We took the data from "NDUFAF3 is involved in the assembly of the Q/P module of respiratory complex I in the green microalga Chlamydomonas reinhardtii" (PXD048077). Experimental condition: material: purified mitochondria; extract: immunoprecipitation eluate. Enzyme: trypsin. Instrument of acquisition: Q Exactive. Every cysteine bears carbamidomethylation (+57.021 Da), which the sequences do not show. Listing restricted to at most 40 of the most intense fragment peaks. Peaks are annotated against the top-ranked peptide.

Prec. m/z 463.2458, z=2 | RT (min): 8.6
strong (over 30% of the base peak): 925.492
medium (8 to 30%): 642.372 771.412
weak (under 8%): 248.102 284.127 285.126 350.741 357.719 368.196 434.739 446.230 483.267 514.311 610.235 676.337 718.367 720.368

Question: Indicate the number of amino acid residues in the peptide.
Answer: The peptide is 8 residues long.

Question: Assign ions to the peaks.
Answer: b3 at 284.127 | y7^2 at 434.739 | y4 at 514.311 | y5 at 642.372 | y6 at 771.412 | prec at 925.492

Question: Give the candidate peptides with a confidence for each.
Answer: GPEQNKPR (confident)